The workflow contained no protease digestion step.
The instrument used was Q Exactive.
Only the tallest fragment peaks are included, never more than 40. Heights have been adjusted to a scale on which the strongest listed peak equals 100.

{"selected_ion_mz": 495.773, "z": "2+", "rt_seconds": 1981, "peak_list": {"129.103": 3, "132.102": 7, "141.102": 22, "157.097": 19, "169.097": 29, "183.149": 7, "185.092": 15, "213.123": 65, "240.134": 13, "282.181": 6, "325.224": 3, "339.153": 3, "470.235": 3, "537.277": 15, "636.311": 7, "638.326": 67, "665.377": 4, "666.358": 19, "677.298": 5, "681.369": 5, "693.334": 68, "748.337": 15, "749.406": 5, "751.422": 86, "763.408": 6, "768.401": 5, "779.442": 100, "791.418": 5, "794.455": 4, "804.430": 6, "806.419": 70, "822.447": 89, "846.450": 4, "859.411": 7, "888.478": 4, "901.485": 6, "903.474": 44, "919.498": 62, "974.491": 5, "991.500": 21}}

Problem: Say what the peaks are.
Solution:
  141.102 a2
  169.097 b2
  240.134 b3
  282.181 int. PAL
  537.277 y4
  638.326 y5
  804.430 y7-H2O
  822.447 y7
  901.485 y8-H2O
  919.498 y8

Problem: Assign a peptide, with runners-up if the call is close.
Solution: APALTSRQF
Reliability: 99%

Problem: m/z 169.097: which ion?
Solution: m/z 169.097 represents b2, namely the first 2 residues (AP), charge 1+.

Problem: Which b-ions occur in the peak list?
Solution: b2 and b3.

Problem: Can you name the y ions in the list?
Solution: y4, y5, y7 and y8.

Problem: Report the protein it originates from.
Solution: Serine hydroxymethyltransferase, mitochondrial (SHMT2, P34897), residues 428 to 436.